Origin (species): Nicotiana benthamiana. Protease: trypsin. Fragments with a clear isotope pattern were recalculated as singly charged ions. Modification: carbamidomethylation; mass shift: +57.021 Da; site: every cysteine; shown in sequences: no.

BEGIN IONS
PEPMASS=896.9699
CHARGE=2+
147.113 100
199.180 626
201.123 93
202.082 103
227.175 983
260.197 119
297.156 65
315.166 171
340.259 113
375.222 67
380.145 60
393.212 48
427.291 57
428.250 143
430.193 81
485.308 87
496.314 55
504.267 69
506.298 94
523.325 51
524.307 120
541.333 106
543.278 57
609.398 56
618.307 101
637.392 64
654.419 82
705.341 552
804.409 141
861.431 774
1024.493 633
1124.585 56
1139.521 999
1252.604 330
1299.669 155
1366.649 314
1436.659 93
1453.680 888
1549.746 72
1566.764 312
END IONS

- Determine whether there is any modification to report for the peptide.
  Modifications to report: none.

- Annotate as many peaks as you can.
  147.113	y1+ +K
260.197	y2+ +I
375.222	y3+ +D
504.267	y4+ +E
618.307	y5+ +N
705.341	y6+ +S
804.409	y7+ +V
861.431	y8+ +G
1024.493	y9+ +Y
1139.521	y10+ +D
1252.604	y11+ +L
1366.649	y12+ +N
1453.680	y13+ +S
1566.764	y14+ +I
227.175	b2+ +LL
340.259	b3+ +I
427.291	b4+ +S
541.333	b5+ +N
654.419	b6+ +L
1436.659	y13-NH3+
1549.746	y14-NH3+
523.325	b5-H2O+
524.307	b5-NH3+
637.392	b6-NH3+
199.180	a2+
201.123	internal IS
202.082	internal SN
297.156	internal ISN-H2O
315.166	internal ISN
428.250	internal LISN
430.193	internal SNLD

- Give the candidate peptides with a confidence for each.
  LLISNLDYGVSNEDIK [almost certain]

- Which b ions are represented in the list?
  b2, b3, b4, b5 and b6.